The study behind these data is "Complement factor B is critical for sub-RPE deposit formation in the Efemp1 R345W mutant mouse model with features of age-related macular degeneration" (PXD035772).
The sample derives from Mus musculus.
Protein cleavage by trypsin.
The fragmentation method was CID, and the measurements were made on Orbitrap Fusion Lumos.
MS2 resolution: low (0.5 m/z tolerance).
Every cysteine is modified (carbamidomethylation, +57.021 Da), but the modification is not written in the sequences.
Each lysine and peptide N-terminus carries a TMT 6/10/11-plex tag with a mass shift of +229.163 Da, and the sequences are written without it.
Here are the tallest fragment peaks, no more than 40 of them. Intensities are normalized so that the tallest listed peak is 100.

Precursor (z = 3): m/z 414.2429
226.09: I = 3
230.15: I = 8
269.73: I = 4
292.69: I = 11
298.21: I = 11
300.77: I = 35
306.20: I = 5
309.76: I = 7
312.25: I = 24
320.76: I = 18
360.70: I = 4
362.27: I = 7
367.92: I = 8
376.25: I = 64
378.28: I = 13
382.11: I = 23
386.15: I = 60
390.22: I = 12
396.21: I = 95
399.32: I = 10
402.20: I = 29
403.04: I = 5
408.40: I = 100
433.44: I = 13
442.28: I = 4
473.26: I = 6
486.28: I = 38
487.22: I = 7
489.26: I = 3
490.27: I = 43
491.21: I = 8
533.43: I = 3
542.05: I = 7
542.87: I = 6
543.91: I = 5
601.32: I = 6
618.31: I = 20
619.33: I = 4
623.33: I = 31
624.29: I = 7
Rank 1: NAAHQNK (0.95)
Elemental formula: C47[13C]8H91N15[15N]2O15
Calculated monoisotopic mass: 1239.7090 Da
Mass error: -1.7 ppm
Cleavages seen: 4 of 6
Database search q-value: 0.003
Observed mass: 1239.707 Da
Stretches of unproven order: N1-A3
Peak annotations: y(3)(2+) (309.76); b(4)(2+) (312.25); y(1) (376.25); y(4)(2+) (378.28); p-18(3+) (408.40); b(6)(2+) (433.44); y(2)-17 (473.26); b(3) (486.28); b(3) iso1 (487.22); y(2) (490.27); y(2) iso1 (491.21); y(3)-17 (601.32); y(3) (618.31); y(3) iso1 (619.33); b(4) (623.33); b(4) iso1 (624.29)